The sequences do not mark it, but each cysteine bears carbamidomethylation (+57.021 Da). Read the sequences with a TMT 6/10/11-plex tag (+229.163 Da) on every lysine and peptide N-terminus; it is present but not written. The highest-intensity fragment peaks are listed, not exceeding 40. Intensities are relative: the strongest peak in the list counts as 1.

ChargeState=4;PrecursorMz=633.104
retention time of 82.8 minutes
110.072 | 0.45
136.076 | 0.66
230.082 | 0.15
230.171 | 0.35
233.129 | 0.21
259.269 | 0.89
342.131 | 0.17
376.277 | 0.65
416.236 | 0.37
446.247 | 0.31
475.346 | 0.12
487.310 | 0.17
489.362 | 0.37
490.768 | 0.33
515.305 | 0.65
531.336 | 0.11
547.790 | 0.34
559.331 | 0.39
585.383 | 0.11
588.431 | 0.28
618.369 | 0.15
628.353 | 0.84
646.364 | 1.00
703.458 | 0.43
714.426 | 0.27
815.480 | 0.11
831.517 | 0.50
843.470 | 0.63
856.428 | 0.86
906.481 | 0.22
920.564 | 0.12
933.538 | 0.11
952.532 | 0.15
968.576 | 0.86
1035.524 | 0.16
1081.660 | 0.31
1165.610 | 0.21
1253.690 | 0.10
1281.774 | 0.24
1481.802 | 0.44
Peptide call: DTLSPYENVTVIHQDVLK 99%
Elemental formula: C108[13C]8H187N25[15N]2O35 | Cleavages seen: 13 of 17 | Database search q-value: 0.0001 | Protein: Ribosomal RNA small subunit methyltransferase A (rsmA, P37468) | Residues: 88-105 | Observed mass: 2528.387 Da | Order taken from the database: D1-T2, P5-Y6, N8-V9, T10-V11
Interpreted peaks:
mz,ion
110.072,H immonium
136.076,Y immonium
230.171,cleaved tag
376.277,y1
446.247,b2
489.362,y2
531.336,a3
559.331,b3
588.431,y3
618.369,a4
628.353,b4-H2O
646.364,b4
703.458,y4
831.517,y5
906.481,b6
968.576,y6
1035.524,b7
1081.660,y7
1281.774,y9

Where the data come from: The sample was sourced from Bacillus subtilis PY79. Sample details: strain: PY79; material: mature spores; extract: high pH reversed-phase peptide fraction; fraction: 3. Peptides were generated by digestion with trypsin. Data acquired on Orbitrap Fusion.